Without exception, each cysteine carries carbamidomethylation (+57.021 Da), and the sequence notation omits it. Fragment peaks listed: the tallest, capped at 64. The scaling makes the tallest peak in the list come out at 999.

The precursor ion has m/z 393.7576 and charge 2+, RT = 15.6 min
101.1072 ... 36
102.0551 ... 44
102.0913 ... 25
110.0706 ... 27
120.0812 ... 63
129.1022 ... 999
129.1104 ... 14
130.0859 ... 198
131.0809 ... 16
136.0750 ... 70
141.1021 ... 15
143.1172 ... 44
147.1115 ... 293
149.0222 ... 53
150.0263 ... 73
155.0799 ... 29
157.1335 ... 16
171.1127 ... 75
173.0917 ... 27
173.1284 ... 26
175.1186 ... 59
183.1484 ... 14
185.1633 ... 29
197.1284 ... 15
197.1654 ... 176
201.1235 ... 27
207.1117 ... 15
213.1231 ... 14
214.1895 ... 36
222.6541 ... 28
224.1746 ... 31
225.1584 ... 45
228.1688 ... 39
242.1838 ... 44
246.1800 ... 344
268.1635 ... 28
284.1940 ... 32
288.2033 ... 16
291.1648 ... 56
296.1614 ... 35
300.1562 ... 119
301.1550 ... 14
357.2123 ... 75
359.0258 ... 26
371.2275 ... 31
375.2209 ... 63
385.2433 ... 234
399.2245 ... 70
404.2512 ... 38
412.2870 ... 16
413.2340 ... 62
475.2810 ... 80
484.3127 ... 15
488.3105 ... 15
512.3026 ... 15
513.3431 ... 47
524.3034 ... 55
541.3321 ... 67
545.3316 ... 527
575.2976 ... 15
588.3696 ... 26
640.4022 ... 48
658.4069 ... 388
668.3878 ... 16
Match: KIGIEVK, probability 0.99
PTMs: none
Formula: C36H67N9O10
Explained intensity: 76%
Cleavages seen: 6 of 6
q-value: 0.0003
Protein match: Oligopeptide-binding protein AppA (appA, P42061)
Protein positions: 409-415
Assigned peaks:
- 129.1022: y1-H2O
- 545.3316: y5
- 658.4069: y6
- 246.1800: y2
- 147.1115: y1
- 385.2433: p-NH3²⁺
- 130.0859: y1-NH3
- 300.1562: internal GIE
- 171.1127: internal IG
- 357.2123: y3-H2O
- 399.2245: internal GIEV
- 541.3321: b5
- 375.2209: y3
- 413.2340: internal IGIE
- 524.3034: b5-NH3
- 640.4022: b6
- 225.1584: b2-NH3
- 143.1172: internal IG-CO
- 102.0551: immonium E
- 242.1838: b2
- 228.1688: y2-H2O
- 214.1895: a2
- 101.1072: a1
- 284.1940: internal IGI
- 224.1746: b2-H2O
- 412.2870: b4
- 488.3105: y4
Another precursor seems to contribute: EAIALGSK, charge 2, m/z 394.73; its peaks: y3 291.1648, y4 404.2512, y5 475.2810, y6 588.3696

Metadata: The sample under study is from Bacillus subtilis. Experimental condition: strain: NCIB3610. Proteins were cut into peptides with trypsin. Recorded on Q Exactive.